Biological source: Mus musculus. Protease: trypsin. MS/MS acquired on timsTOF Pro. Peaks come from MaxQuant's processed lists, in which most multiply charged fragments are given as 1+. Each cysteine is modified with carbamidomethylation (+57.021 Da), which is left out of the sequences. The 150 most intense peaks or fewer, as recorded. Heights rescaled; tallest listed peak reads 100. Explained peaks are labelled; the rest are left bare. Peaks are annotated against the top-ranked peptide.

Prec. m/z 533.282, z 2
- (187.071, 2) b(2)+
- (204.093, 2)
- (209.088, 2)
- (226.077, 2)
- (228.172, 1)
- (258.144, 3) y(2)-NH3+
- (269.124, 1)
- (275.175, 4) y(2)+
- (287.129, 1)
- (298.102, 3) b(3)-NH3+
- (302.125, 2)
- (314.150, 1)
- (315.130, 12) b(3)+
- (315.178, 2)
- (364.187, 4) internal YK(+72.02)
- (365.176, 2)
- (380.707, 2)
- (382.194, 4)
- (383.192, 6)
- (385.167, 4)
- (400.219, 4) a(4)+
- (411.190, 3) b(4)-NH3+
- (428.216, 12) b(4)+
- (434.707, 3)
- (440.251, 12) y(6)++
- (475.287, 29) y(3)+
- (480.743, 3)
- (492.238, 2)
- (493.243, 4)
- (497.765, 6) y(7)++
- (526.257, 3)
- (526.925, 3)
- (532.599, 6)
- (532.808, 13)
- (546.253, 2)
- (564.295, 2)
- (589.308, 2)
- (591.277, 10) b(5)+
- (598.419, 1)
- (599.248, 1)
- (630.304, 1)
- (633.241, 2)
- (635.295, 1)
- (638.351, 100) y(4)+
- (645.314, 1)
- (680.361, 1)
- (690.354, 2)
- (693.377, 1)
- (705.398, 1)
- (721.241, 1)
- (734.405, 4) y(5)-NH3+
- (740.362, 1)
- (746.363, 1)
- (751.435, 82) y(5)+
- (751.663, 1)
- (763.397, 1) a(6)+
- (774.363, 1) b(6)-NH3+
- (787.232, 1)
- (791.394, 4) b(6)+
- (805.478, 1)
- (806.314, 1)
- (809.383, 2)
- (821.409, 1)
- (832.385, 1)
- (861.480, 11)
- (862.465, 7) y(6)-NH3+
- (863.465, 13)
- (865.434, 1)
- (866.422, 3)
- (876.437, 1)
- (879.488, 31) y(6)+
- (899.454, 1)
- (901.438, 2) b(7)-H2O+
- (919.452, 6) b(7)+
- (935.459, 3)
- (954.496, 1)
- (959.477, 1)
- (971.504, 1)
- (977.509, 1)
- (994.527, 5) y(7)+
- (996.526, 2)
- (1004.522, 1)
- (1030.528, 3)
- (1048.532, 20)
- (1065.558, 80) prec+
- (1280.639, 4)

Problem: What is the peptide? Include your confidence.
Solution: ADQLYK(+72.02)QK
Est. probability: 0.90
Could also be: -

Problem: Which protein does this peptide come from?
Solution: Pyruvate dehydrogenase E1 component subunit alpha, somatic form, mitochondrial (Pdha1, P35486), residues 78 to 85 (shared; other genes: 1).

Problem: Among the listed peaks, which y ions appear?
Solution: y2, y3, y4, y5, y6 and y7.

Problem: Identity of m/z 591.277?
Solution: The peak at m/z 591.277 is assigned to b(5)+, which represents the first 5 residues (ADQLY), charge 1+.

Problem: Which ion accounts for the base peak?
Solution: At m/z 638.351 the ion is y(4)+, which denotes the last 4 residues (YKQK), charge 1+.